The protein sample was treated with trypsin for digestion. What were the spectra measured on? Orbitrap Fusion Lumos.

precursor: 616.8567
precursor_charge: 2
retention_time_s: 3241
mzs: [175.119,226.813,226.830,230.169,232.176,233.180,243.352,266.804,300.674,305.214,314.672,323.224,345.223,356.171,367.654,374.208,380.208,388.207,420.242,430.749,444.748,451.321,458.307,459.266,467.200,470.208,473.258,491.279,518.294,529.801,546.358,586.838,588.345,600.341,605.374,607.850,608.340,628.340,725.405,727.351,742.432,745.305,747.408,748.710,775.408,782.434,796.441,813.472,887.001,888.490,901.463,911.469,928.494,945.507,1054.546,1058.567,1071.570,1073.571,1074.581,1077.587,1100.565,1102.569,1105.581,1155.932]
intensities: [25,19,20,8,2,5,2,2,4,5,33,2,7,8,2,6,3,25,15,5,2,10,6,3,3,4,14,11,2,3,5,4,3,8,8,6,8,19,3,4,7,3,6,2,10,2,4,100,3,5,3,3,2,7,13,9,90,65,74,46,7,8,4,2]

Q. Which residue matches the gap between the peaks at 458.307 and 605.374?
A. The match is phenylalanine (F): gap 147.067, residue mass 147.068.

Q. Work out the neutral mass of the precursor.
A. 1231.699 Da, the result of (m/z minus 1.00728) times 2.

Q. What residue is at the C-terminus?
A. Arginine, i.e. R.

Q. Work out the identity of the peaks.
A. y1 at 175.12; whole tag at 305.21; y3 at 345.22; int(AHF) at 356.17; b4++ at 388.21; b1 at 420.24; b5++ at 444.75; y4 at 458.31; b6++ at 473.26; b2 at 491.28; b7++ at 529.80; y5-NH3 at 588.35; a3 at 600.34; y5 at 605.37; precursor-H2O++ at 607.85; precursor-NH3++ at 608.34; b3 at 628.34; y6-NH3 at 725.41; y6 at 742.43; a4 at 747.41; b4 at 775.41; y7-NH3 at 796.44; y7 at 813.47; b5 at 888.49; b6 at 945.51

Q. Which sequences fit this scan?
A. (+304.21)-DAHFIGLR [99%]

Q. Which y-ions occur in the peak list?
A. y1, y3, y4, y5, y6 and y7.

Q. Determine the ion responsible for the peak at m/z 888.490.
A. m/z: 888.490 | Ion: b5 | Description: the first 5 residues (DAHFI), charge 1+

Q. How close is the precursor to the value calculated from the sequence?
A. Compared with the calculated m/z (616.8572), the error amounts to -0.8 ppm.

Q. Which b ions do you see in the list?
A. b1, b2, b3, b4, b5, b6 and b7.